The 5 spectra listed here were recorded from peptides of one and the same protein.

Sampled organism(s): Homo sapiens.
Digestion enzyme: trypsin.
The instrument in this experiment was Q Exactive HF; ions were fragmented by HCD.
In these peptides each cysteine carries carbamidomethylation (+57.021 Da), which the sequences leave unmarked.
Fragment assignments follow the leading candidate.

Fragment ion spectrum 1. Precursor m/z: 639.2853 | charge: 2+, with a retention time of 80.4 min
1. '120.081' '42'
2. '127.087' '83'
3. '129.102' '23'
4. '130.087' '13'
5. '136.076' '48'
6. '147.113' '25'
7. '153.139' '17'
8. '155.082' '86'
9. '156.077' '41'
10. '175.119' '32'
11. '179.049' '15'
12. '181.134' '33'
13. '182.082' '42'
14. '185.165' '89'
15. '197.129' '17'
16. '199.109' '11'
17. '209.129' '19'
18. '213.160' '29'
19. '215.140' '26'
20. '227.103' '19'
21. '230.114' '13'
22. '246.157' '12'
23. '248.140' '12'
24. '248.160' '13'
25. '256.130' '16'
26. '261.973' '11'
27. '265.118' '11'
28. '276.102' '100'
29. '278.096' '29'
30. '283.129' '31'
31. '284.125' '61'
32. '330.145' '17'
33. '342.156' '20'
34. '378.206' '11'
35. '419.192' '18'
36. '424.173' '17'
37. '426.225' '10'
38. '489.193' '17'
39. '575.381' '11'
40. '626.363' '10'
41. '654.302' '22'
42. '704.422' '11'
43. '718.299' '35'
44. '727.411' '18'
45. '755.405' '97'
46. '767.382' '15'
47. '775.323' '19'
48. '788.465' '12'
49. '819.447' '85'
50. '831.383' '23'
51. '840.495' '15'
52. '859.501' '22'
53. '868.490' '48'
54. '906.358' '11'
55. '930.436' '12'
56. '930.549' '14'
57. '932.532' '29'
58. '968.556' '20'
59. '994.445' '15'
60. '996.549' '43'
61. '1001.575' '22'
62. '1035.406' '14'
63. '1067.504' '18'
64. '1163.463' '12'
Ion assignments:
y1 +H 156.08
y2 +W 342.16
y3 +M(+15.99) 489.19
y5 +TQ 718.30
y6 +L 831.38
y7 +Y 994.45
b2 +GP 155.08
b3 +E 284.13
y5-CH4SO 654.30
y6-CH4SO 767.38
a2 127.09
a3 256.13
Imm-Y 136.08
Suggested sequence: GPEYLTQM(+15.99)WH - firm, 98%

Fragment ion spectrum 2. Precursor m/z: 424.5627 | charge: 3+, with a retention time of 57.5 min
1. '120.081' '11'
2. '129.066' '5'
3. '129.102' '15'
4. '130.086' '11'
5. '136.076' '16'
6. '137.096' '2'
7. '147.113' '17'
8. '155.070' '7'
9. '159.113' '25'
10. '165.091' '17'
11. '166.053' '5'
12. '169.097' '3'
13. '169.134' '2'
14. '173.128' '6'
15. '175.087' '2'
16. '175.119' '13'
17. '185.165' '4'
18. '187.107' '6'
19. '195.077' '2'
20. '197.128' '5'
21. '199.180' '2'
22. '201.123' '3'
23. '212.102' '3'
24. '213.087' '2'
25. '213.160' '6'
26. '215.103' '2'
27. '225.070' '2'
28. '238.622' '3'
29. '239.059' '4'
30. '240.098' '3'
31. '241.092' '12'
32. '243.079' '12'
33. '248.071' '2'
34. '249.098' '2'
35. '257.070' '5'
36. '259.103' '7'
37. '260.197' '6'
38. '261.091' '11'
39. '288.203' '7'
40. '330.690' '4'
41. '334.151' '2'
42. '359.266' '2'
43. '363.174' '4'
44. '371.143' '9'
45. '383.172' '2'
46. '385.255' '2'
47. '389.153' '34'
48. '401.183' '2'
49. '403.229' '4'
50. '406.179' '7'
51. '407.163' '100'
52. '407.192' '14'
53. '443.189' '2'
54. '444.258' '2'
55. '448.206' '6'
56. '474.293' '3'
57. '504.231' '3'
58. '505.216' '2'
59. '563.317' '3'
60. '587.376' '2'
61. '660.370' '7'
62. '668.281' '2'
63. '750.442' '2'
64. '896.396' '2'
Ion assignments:
y1 +K 147.11
y2 +I 260.20
y3 +V 359.27
y4 +D 474.29
y5 +L 587.38
y6 +Y 750.44
y7^2 +H 444.26
y1-H2O 129.10
y1-NH3 130.09
b2-NH3 240.10
b4-H2O 504.23
b4-NH3 505.22
b5-NH3 668.28
b5-H2O^2 334.15
b7-NH3 896.40
b7-H2O^2 448.21
Imm-Y 136.08
Suggested sequence: QQQHYLDVIK - firm, 99%

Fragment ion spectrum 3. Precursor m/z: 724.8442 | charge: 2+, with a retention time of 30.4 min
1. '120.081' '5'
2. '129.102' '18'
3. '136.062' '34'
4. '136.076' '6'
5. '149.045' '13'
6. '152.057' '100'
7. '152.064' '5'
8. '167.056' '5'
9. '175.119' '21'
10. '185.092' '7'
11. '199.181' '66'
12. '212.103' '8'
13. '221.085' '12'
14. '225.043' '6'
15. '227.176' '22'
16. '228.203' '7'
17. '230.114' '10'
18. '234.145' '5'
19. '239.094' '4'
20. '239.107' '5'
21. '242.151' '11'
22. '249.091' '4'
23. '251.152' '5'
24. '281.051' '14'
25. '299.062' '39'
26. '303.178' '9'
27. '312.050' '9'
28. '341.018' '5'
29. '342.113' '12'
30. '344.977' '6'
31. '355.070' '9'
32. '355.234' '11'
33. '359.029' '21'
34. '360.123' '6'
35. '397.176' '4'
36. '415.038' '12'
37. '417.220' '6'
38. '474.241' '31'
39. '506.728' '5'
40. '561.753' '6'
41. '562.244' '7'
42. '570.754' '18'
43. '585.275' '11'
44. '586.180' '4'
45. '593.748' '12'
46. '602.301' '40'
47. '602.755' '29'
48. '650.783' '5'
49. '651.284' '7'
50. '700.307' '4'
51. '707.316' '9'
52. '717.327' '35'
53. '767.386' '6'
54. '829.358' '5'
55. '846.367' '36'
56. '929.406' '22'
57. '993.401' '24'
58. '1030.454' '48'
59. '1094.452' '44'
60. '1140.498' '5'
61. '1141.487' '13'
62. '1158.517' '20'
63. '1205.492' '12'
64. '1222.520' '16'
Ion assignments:
y1 +R 175.12
y2 +Q 303.18
y3 +N 417.22
y4 +G 474.24
y5 +Q 602.30
y6 +D 717.33
y7 +E 846.37
y8 +M(+15.99) 993.40
y9 +T 1094.45
y10 +Q 1222.52
b2 +LL 227.18
b3 +Q 355.23
y5-NH3 585.28
y6-NH3 700.31
y8-CH4SO 929.41
y9-CH4SO 1030.45
y10-CH4SO 1158.52
y10-NH3 1205.49
y10-H2O^2 602.76
a2 199.18
internal QT-H2O 212.10
internal QT 230.11
internal LQ 242.15
internal TM(+15.99) 249.09
Suggested sequence: LLQTM(+15.99)EDQGNQR - firm, 99%

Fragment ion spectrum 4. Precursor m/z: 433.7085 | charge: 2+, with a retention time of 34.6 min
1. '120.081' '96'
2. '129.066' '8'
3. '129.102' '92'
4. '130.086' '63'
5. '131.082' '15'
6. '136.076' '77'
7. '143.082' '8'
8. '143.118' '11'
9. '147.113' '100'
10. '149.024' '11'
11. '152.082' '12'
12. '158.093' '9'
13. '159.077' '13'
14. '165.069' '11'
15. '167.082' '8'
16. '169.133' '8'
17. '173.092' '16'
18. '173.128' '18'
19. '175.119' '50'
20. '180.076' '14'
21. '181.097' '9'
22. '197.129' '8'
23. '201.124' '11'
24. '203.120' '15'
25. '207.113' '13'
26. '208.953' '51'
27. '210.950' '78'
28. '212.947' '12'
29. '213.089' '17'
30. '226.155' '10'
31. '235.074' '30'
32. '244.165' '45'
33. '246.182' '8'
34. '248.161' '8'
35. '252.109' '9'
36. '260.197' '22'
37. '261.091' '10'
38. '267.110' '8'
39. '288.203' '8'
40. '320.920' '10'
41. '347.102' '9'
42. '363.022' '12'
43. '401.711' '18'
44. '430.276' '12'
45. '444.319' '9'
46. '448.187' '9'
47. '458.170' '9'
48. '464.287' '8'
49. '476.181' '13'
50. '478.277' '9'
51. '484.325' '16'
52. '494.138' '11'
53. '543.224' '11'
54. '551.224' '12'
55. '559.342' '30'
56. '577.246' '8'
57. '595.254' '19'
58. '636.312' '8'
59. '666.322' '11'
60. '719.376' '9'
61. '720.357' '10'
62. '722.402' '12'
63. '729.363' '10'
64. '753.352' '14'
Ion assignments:
y1 +K 147.11
y2 +I 260.20
y4 +AL 444.32
y5 +D 559.34
y6 +C 719.38
b4 494.14
y1-H2O 129.10
y1-NH3 130.09
b5-CH4SO 543.22
precursor-CH4SO^2 401.71
Suggested sequence: M(+15.99)CDALIK - firm, 99%

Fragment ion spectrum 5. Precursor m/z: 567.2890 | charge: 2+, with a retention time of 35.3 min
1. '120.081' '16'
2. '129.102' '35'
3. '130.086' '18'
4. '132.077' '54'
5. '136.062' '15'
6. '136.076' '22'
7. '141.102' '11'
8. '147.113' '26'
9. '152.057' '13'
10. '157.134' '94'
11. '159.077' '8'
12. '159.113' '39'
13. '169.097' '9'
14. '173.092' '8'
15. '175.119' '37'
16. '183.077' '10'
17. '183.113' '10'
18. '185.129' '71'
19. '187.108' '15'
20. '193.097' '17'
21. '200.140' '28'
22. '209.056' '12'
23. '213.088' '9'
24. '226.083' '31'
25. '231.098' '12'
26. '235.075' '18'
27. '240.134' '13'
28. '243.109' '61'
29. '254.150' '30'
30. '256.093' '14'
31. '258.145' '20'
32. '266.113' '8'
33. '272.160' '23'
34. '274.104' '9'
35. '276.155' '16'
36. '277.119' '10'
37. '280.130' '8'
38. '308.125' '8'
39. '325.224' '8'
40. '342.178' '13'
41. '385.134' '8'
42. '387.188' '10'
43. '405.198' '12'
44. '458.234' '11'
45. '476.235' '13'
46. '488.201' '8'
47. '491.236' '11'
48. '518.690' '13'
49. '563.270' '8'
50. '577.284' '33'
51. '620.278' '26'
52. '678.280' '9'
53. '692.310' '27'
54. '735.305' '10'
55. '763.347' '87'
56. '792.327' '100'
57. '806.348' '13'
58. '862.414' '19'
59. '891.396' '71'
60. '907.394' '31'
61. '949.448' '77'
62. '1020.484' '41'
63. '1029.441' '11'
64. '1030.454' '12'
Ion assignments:
y1 +K 147.11
y2 +E 276.16
y3 +E 405.20
y4 +A 476.24
y5 +T 577.28
y6 +D 692.31
y7 +A 763.35
y8 +V 862.41
y9 +S 949.45
y10 +A 1020.48
b2 +IA 185.13
b3 +S 272.16
y1-H2O 129.10
y1-NH3 130.09
y2-H2O 258.15
y3-H2O 387.19
b3-H2O 254.15
a2 157.13
internal AS 159.08
internal SV-CO 159.11
internal SV-H2O 169.10
internal TA 173.09
internal SV 187.11
Suggested sequence: IASVADTAEEK - firm, 99%

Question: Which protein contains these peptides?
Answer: Importin-5 (IPO5, O00410).

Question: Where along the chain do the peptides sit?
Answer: QQQHYLDVIK (165-174), LLQTMEDQGNQR (446-457), IASVADTAEEK (516-526), GPEYLTQMWH (738-747), MCDALIK (749-755).

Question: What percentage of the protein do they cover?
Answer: 5% (50 of 1097 residues).